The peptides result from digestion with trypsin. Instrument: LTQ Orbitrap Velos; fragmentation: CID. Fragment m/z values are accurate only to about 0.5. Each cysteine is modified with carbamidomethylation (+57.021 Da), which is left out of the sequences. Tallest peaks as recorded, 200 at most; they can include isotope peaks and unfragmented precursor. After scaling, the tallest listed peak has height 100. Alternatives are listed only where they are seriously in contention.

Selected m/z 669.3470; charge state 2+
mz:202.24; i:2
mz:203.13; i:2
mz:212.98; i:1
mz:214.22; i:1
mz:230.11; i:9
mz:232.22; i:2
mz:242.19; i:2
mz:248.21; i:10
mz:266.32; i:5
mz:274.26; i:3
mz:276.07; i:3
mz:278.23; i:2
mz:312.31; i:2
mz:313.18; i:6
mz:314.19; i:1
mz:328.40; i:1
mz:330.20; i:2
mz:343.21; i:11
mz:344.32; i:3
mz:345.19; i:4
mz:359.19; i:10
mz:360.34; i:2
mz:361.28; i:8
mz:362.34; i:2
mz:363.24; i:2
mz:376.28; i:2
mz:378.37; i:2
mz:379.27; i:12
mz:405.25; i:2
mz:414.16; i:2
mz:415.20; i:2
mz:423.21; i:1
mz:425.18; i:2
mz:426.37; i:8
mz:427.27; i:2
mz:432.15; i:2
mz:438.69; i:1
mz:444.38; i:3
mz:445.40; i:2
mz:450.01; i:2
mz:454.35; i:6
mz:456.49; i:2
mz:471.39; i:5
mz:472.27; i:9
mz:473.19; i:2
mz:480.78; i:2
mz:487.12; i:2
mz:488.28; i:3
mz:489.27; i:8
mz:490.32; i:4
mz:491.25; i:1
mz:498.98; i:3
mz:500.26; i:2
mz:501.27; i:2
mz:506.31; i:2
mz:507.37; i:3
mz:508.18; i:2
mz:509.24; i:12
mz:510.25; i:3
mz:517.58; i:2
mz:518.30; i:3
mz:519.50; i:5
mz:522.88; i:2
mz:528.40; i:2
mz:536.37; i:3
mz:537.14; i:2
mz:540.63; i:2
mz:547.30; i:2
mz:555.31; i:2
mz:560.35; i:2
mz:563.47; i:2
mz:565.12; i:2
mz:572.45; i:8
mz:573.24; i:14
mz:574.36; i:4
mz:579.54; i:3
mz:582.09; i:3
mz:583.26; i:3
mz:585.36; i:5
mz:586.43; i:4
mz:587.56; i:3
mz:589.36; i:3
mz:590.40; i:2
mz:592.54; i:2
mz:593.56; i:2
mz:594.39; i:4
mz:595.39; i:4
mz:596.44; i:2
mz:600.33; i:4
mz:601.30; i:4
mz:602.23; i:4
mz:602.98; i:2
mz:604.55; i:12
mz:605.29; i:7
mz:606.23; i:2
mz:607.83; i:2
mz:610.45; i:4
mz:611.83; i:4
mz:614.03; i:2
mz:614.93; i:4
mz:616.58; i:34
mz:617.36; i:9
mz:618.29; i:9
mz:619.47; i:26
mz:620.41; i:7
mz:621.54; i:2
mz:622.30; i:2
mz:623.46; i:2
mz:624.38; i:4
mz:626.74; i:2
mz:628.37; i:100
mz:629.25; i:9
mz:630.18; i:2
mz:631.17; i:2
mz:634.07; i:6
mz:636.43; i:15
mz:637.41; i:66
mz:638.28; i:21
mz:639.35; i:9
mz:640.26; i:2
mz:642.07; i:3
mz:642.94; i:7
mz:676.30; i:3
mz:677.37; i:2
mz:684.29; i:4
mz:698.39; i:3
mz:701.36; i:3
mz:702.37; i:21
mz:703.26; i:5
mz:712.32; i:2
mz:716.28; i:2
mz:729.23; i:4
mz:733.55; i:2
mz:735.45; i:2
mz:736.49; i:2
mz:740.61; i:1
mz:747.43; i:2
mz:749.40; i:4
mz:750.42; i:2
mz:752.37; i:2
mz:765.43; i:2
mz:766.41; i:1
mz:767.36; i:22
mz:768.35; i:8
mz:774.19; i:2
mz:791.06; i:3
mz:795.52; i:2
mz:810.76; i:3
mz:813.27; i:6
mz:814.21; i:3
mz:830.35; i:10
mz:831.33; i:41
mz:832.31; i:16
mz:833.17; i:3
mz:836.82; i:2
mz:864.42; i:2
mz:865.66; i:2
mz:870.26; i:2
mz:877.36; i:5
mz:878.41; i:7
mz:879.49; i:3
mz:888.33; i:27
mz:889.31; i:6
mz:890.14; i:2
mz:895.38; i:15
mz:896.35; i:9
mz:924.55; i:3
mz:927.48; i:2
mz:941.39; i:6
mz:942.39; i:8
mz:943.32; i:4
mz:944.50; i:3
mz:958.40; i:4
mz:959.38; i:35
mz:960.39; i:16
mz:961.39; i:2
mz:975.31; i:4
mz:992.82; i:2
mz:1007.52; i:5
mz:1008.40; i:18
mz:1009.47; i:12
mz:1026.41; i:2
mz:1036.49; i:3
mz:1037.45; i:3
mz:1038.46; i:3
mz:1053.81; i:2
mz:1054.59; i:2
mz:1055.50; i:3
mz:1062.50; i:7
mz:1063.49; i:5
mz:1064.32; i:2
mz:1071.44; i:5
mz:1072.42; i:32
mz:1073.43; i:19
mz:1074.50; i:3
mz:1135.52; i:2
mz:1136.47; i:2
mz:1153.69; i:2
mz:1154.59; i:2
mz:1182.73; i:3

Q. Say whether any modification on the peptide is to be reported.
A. Yes, specifically a heavy SILAC label on K2, oxidation on M7 and a heavy SILAC label on R10.

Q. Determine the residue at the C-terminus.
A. Arginine (R).

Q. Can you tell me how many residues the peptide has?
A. Its length is 10 residues.

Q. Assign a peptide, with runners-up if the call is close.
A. EK(+8)LQEEM(ox)LQR(+10) (prob. 99%)

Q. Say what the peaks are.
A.
mz,ion
831.33,y6
959.38,y7
1072.42,y8
702.37,y5
1073.43,y8 isotope
1008.40,b8-17
960.39,y7 isotope
832.31,y6 isotope
636.43,b5
895.38,b7-17
573.24,y4
379.27,b3
1009.47,b8-17 isotope
248.21,b2-18
896.35,b7-17 isotope
942.39,y7-17
426.37,y3
361.28,b3-18
489.27,b4-18
941.39,y7-18
313.18,y2
1007.52,b8-18
703.26,y5 isotope
943.32,y7-17 isotope
574.36,y4 isotope
684.29,y5-18
507.37,b4
427.27,y3 isotope
1135.52,b9-18
765.43,b6
362.34,b3-18 isotope